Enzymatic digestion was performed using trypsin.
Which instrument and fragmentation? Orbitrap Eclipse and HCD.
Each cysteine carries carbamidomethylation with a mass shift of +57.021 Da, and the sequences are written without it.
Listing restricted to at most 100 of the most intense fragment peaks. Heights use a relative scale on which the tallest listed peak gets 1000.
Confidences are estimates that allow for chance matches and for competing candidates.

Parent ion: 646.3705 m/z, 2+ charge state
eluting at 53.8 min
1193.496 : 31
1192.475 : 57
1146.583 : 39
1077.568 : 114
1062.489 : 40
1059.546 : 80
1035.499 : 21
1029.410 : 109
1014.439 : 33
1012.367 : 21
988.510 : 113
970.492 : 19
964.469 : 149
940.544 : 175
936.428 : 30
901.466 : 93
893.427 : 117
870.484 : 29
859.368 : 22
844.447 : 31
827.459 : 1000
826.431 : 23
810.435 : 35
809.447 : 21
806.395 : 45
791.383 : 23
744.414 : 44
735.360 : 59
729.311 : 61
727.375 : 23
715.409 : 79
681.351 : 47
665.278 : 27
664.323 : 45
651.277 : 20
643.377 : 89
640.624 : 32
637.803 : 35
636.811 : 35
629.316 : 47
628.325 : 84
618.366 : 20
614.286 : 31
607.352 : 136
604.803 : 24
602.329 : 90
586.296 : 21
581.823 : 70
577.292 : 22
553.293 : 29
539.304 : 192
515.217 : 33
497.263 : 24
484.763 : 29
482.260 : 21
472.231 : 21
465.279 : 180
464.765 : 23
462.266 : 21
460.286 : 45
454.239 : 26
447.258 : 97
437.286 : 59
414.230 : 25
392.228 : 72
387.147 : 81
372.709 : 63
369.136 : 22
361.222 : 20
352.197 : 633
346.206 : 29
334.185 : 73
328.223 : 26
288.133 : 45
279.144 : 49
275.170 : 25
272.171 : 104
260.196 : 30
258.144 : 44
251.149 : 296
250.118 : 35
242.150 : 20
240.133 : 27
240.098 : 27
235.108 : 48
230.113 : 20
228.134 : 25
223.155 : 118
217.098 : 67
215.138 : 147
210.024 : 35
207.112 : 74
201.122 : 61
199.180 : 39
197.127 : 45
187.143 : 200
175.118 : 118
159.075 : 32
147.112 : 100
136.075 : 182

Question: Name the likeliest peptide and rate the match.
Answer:
- TIHLPSPVTAQK: 99%

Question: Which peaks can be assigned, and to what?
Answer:
147.11 → y1
187.14 → a2
197.13 → b2-H2O
201.12 → internal-VT
215.14 → b2
223.16 → internal-IH-CO
251.15 → internal-IH
258.14 → y2-NH3
275.17 → y2
334.19 → b3-H2O
346.21 → y3
352.20 → b3
414.23 → y8²⁺
437.29 → a4
447.26 → y4
462.27 → y9-NH3²⁺
464.77 → b9-H2O²⁺
465.28 → b4
482.26 → internal-PSPVT
539.30 → y10²⁺
553.29 → internal-PSPVTA
643.38 → y6
809.45 → y8-H2O
810.44 → y8-NH3
827.46 → y8
940.54 → y9